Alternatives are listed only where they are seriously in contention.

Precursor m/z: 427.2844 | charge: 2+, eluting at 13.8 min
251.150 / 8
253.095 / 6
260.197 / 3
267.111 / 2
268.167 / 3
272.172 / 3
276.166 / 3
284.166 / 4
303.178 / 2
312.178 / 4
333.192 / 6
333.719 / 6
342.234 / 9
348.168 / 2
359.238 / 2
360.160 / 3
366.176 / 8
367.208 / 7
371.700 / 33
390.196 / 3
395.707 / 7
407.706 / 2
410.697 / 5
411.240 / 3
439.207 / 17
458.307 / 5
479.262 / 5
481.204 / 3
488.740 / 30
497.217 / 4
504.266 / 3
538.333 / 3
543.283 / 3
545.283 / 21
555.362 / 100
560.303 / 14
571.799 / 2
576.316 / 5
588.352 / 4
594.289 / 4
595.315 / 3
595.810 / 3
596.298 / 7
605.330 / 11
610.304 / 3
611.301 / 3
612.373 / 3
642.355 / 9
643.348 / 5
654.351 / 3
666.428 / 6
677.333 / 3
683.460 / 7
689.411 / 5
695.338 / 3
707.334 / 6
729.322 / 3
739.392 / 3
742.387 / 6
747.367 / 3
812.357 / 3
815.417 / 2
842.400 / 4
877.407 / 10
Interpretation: GLKPVAIR, probability 98%
Matched intensity: 30% | Backbone bonds with an ion: 4 of 7 | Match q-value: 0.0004 | Source protein: Nucleoside diphosphate kinase (ndk, P15266) | Residues: 31-38 | Protein's organism: Myxococcus xanthus | Precursor neutral mass: 852.554 Da | Residues whose order the peaks leave open: G1-L2, A6-R8
Ions assigned:
- internal-PVA, 268.167
- y6-17^2+, 333.719
- y6^2+, 342.234
- y3, 359.238
- y4, 458.307
- y5-17, 538.333
- y5, 555.362
- y6-17, 666.428
- y6, 683.460
Apparently also in the isolation window: IHDLMVK, charge 2, m/z 428.24; its peaks: b2 251.150, b3 366.176, b4 479.262, y5 605.330, b5 610.304, y6 742.387

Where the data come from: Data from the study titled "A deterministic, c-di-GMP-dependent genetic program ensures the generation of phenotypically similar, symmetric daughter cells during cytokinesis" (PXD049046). Sample source (organism): Myxococcus xanthus. Enzyme: trypsin. Instrument: Orbitrap Exploris 480 (fragmentation by HCD).